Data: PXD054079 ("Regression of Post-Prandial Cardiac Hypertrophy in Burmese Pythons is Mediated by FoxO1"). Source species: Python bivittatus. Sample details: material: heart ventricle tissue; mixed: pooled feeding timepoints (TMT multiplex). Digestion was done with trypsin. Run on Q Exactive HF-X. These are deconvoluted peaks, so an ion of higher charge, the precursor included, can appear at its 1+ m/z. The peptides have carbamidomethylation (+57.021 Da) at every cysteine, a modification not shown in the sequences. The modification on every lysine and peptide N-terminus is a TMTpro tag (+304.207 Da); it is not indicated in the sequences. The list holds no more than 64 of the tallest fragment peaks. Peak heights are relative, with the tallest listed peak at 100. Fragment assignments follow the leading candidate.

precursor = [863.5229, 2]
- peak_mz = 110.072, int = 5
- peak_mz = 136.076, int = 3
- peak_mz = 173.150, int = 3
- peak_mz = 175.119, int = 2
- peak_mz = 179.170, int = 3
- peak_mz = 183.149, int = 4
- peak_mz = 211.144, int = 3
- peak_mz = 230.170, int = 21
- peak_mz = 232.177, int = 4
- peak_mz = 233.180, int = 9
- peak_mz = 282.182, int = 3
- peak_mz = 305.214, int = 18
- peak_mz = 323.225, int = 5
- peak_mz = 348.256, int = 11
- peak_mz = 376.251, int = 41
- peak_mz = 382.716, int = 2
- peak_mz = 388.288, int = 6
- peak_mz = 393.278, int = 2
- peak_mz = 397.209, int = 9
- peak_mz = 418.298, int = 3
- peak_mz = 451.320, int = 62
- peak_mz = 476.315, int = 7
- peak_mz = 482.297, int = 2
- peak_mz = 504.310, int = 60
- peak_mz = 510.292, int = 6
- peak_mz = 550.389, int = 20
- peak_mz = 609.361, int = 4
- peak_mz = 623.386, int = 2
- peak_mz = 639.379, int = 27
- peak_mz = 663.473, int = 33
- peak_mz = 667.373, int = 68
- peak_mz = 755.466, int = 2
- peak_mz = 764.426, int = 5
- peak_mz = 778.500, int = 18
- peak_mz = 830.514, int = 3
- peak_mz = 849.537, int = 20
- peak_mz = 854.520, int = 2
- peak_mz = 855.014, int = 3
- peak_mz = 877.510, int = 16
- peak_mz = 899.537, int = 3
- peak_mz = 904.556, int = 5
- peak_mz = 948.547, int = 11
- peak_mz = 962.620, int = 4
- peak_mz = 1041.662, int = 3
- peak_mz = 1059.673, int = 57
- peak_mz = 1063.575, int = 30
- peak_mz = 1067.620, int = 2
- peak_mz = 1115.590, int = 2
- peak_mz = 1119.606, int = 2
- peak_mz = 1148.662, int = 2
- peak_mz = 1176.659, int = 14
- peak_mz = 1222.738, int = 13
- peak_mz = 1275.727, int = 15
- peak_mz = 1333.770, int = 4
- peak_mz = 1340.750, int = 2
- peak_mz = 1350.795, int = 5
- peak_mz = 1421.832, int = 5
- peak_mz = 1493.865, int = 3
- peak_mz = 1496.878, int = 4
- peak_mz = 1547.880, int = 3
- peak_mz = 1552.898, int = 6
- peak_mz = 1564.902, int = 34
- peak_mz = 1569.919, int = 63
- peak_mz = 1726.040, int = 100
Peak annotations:
451.320 y1 +K
550.389 y2 +V
663.473 y3 +L
778.500 y4 +D
849.537 y5 +A
962.620 y6 +I
1059.673 y7 +P
1222.738 y8 +Y
1350.795 y9 +Q
376.251 b1 +A
504.310 b2 +Q
667.373 b3 +Y
764.426 b4 +P
877.510 b5 +I
948.547 b6 +A
1063.575 b7 +D
1176.659 b8 +L
1275.727 b9 +V
1041.662 y7-H2O
1333.770 y9-NH3
348.256 a1
476.315 a2
639.379 a3
1148.662 a8
854.520 prec-H2O(2+)
855.014 prec-NH3(2+)
1726.040 prec
183.149 int PI-CO
211.144 int PI
282.182 int PIA
397.209 int PIAD
510.292 int PIADL
609.361 int PIADLV
136.076 Imm-Y
305.214 tag ion
ID: AQYPIADLVK [confident, 99%]
Calculated monoisotopic mass: 1725.0322 Da | Source protein: NAD(P) transhydrogenase, mitochondrial (NNT, A0A9F3W2A8) | Position in protein: 809-818 | Order not fixed by the main ion series: none